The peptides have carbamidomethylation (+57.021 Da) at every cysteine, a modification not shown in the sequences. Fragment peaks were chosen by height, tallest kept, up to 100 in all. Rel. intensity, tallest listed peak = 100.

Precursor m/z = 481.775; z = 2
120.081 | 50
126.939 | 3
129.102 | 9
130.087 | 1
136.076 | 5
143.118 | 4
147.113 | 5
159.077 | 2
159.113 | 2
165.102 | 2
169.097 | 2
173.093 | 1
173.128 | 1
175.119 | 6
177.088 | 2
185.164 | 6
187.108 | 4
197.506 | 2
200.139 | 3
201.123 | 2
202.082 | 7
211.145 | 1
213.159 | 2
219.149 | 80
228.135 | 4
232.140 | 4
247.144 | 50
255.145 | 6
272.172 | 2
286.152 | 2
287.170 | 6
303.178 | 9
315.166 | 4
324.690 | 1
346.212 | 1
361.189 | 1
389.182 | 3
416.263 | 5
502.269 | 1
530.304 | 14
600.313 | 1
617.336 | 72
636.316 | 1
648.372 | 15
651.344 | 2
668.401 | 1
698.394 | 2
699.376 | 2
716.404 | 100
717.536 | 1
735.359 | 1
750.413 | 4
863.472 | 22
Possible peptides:
* VFVSNIAGR - near certain
Modifications: none; Molecular formula: C43H71N13O12; Cleavages seen: 8 of 8; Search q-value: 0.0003; Observed mass: 961.535 Da; Residues the ladder does not order: none
Fragment assignments: {"y7": 716.40, "a2": 219.15, "y6": 617.34, "immonium F": 120.08, "b2": 247.14, "y8": 863.47, "y5": 530.30, "y3": 303.18, "internal-SN": 202.08, "y1": 175.12, "y4": 416.26, "internal-SNI": 315.17, "y2": 232.14, "internal-VS": 187.11, "internal-NI": 228.14, "internal-NI-CO": 200.14, "internal-VS-CO": 159.11, "y3-NH3": 286.15, "y7-NH3": 699.38, "y7-H2O": 698.39, "internal-VS-H2O": 169.10, "y6-NH3": 600.31, "b3": 346.21}

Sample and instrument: Digestion of the proteins employed trypsin. The method of fragmentation was HCD.